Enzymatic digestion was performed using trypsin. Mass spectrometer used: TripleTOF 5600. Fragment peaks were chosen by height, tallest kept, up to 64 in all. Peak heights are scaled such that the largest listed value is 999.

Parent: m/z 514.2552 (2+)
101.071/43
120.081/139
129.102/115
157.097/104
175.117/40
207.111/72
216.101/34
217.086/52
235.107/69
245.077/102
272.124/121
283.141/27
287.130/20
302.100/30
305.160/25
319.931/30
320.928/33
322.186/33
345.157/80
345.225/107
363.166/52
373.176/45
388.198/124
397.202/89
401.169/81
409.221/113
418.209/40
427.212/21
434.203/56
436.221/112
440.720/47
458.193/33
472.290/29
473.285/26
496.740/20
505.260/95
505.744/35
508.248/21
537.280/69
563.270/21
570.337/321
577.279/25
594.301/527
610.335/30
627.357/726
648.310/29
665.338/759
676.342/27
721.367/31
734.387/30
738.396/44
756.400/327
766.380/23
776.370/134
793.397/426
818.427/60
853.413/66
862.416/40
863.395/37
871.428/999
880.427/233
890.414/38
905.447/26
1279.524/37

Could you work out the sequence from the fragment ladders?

Neutral precursor mass: 1026.496 Da, from m/z 514.2552 at charge 2+.

The y series is read from the C-terminus and starts from water plus a proton (19.018):
y1 175.117: +156.099 = R
y2 322.186: +147.069 = F
y3 409.221: +87.035 = S
y4 537.280: +128.059 = Q
y5 594.301: +57.021 = G
y6 665.338: +71.037 = A
y7 793.397: +128.059 = Q
y8 880.427: +87.030 = S
Beyond the last y ion, up to the whole peptide (MH+): 147.08 = F

The b ladder begins at 1.007 (a proton) and is read from the N-terminus:
b2 235.107: +234.100 = a mass that would fit A + Y, or F + S, or H + P
b3 363.166: +128.059 = Q
b4 434.203: +71.037 = A

matched_peptide = FSQAGQSFR; calculated_mass = 1026.488 Da.

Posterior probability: 90%
Fragment assignments: y1 +R 175.117; y2 +F 322.186; y3 +S 409.221; y4 +Q 537.280; y5 +G 594.301; y6 +A 665.338; y7 +Q 793.397; y7 2+ 397.202; y8 +S 880.427; y8 2+ 440.720; b2 +FS 235.107; b3 +Q 363.166; b4 +A 434.203; y2-NH3 305.160; y5-NH3 577.279; y6-NH3 648.310; y7-NH3 776.370; y7-H2O 2+ 388.198; y8-H2O 862.416; y8-NH3 863.395; b3-H2O 345.157; a2 207.111; prec-NH3 2+ 505.744; imm Q 101.071; imm F 120.081